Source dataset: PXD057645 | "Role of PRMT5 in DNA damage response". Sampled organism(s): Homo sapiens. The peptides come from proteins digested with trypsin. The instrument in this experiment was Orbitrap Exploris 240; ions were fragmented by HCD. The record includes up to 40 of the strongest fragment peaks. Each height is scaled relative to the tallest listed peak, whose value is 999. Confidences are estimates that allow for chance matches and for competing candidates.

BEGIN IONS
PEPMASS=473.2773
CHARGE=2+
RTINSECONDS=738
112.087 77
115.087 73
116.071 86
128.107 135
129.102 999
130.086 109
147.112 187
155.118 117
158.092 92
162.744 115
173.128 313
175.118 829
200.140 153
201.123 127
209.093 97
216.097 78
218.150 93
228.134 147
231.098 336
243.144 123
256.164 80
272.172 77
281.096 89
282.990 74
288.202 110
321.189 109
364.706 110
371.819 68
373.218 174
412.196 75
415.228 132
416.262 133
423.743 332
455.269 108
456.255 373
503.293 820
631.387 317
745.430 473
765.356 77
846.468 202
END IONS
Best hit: VTNKSQIR - 0.99
Chemical formula: C39H72N14O13; Monoisotopic mass: 944.5403 Da; Mass error: -0.3 ppm; Share of listed intensity explained: 52%; Bonds covered: 7 of 7; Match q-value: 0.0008; Source protein: Replication protein A 70 kDa DNA-binding subunit (RPA1, P27694); Observed mass: 944.540 Da; Residues whose order the peaks leave open: none
Peak assignments: 175.12 is y1 | 288.20 is y2 | 416.26 is y3 | 503.29 is y4 | 631.39 is y5 | 745.43 is y6 | 373.22 is y6 2+ | 423.74 is y7 2+ | 201.12 is b2 | 158.09 is y1-NH3 | 243.14 is y4-H2O 2+ | 364.71 is y6-NH3 2+ | 415.23 is y7-NH3 2+ | 173.13 is a2 | 216.10 is internal-TN | 112.09 is immonium R-NH3